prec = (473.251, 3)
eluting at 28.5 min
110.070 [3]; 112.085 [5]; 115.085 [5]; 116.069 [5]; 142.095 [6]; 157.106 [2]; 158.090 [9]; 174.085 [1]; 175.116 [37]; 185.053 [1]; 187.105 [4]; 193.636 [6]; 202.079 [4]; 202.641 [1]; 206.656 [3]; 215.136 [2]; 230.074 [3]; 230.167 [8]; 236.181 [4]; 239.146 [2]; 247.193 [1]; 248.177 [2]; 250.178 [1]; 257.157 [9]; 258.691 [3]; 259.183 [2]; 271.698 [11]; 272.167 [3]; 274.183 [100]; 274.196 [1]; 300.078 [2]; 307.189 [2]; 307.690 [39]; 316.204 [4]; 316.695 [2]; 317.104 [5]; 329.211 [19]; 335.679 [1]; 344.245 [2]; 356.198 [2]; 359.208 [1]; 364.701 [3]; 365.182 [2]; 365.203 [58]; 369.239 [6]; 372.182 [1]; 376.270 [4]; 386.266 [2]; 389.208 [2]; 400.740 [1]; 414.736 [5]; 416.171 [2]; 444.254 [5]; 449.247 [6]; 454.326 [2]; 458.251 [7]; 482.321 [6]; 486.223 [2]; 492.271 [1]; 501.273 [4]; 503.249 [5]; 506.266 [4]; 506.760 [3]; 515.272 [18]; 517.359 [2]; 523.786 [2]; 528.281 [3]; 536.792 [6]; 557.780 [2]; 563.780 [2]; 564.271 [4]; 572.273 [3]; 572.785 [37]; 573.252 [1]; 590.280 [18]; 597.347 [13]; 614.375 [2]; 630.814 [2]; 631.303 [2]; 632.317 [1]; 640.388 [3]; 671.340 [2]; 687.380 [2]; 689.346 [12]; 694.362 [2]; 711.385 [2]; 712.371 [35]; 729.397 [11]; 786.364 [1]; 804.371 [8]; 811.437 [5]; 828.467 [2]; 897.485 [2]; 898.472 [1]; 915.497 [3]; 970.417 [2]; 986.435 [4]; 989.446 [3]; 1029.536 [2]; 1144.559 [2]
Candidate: [TMT6plex]-RLDDVSNDVR
P(correct): 0.99
Other contenders: none
Chemical formula: C55[13C]4H101N18[15N]O21
Monoisotopic mass: 1416.7524 Da
Bonds covered: 9 of 9
From protein: Dynein axonemal assembly factor 5 (Dnaaf5, B9EJR8)
Measured neutral mass: 1416.731 Da
Order not shown by the fragments: none
Identified fragments: Imm-R-NH3 = 112.085, y1-H2O+ = 157.106, y1-NH3+ = 158.090, int SN-CO = 174.085, y1+ = 175.116, int VS = 187.105, b1++ = 193.636, int SN = 202.079, int ND = 230.074, whole tag = 230.167, b2++ = 250.178, y2-NH3+ = 257.157, y2+ = 274.183, b3++ = 307.690, int SND = 317.104, b4-H2O++ = 356.198, b4++ = 365.203, y3-NH3+ = 372.182, b1+ = 386.266, y3+ = 389.208, b5++ = 414.736, int DVSN = 416.171, b6-H2O++ = 449.247, b6++ = 458.251, b2-NH3+ = 482.321, y4-NH3+ = 486.223, y4+ = 503.249, b7-H2O++ = 506.266, b7-NH3++ = 506.760, b7++ = 515.272, b8-H2O++ = 563.780, b8-NH3++ = 564.271, y5-H2O+ = 572.273, b8++ = 572.785, y5-NH3+ = 573.252, y5+ = 590.280, b3-NH3+ = 597.347, b3+ = 614.375, y6-H2O+ = 671.340, y6+ = 689.346, b4-H2O+ = 711.385, b4-NH3+ = 712.371, b4+ = 729.397, y7-H2O+ = 786.364, y7+ = 804.371, b5-NH3+ = 811.437, b5+ = 828.467, b6-H2O+ = 897.485, b6-NH3+ = 898.472, b6+ = 915.497, b7+ = 1029.536, b8+ = 1144.559

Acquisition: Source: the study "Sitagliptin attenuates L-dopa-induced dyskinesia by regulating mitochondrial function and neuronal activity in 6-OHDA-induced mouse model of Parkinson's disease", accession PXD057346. The sample was obtained from Mus musculus. Sample details: run type: fraction series; material: striatum; mixed conditions: vehicle + L-dopa and sitagliptin + L-dopa; fraction: fraction 01. The digest was prepared with trypsin. Acquired on Orbitrap Exploris 240 with HCD.